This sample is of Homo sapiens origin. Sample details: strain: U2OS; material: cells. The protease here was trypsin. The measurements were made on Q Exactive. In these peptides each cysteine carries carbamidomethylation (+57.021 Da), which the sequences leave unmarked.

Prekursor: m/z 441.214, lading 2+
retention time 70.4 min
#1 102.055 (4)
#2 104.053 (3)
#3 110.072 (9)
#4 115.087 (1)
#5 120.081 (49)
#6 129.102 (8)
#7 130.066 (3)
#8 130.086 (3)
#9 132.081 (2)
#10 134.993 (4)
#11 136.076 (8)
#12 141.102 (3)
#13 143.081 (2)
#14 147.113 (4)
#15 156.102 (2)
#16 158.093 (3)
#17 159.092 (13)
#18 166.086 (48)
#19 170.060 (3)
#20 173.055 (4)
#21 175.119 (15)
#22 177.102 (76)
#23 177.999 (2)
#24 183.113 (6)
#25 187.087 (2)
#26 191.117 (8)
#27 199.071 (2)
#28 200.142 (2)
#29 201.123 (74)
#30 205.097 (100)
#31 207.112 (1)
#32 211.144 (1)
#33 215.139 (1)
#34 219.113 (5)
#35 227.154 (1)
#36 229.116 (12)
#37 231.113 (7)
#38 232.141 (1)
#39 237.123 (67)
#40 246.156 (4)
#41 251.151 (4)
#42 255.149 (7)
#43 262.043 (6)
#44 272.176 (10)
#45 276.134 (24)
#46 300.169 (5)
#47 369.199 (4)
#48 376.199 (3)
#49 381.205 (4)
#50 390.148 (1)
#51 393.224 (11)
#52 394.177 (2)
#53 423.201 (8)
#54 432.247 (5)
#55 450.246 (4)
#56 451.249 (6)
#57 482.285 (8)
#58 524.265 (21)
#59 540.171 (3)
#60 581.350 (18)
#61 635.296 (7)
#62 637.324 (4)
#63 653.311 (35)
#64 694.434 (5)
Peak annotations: a2 = 201.123, immonium F = 120.081, y5 = 653.311, y4 = 524.265, y1 = 175.119, b2 = 229.116, y3 = 393.224, y5-H2O = 635.296, y2 = 246.156, immonium E = 102.055, y3-NH3 = 376.199, y1-NH3 = 158.093, immonium M = 104.053
Peptide call: DLEMFAR
ID confidence: firm
Modifications: none
Calculated monoisotopic mass: 880.4113 Da
Bond coverage: 5 of 6
Source protein: Centromere protein S (CENPS, Q8N2Z9)
Location: 64-70
Neutral mass: 880.413 Da
Residues whose order the peaks leave open: D1-L2